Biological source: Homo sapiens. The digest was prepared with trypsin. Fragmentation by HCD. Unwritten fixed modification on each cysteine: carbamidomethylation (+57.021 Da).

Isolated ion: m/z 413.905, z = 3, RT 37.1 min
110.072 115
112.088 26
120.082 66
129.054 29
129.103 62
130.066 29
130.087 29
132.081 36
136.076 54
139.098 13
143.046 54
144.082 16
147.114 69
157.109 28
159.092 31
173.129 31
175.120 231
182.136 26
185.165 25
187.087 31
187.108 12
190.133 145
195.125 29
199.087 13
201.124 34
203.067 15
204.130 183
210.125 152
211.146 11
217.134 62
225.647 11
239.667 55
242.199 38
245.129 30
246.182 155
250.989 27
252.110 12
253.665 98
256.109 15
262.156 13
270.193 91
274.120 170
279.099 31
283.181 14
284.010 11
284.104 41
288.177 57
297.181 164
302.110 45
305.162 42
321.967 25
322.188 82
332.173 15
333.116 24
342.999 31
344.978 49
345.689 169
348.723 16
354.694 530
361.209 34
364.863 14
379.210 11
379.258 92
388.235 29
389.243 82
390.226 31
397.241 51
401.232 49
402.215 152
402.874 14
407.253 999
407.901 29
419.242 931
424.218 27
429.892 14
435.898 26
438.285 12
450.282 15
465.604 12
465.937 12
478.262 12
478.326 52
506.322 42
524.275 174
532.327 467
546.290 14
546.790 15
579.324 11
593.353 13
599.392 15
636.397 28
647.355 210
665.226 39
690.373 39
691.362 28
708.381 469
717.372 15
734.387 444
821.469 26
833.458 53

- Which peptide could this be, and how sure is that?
  RLHVSN[Deamidated]IPFR
Probability: 0.99

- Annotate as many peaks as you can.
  {"y1": 175.120, "y2": 322.188, "y3": 419.242, "y3++": 210.125, "y4": 532.327, "y5": 647.355, "y6": 734.387, "y7": 833.458, "b2": 270.193, "b3": 407.253, "b3++": 204.130, "b4": 506.322, "b4++": 253.665, "b5": 593.353, "b5++": 297.181, "b6": 708.381, "b6++": 354.694, "b7": 821.469, "y1-H2O": 157.109, "y2-NH3": 305.162, "y3-H2O": 401.232, "y3-NH3": 402.215, "b3-H2O": 389.243, "b3-NH3": 390.226, "b3-H2O++": 195.125, "b5-H2O++": 288.177, "b6-H2O": 690.373, "b6-NH3": 691.362, "b6-H2O++": 345.689, "a2": 242.199, "a3": 379.258, "a4": 478.326, "parent-H2O+++": 407.901, "int(VS)": 187.108, "int(SN[Deamidated])": 203.067, "int(IP)": 211.146, "int(PF-CO)": 217.134, "int(PF)": 245.129, "imm H": 110.072, "imm R-NH3": 112.088, "imm F": 120.082}

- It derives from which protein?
  RNA binding protein fox-1 homolog 1 (RBFOX1, Q9NWB1), residues 118 to 127 (other genes whose proteins hold it: 2).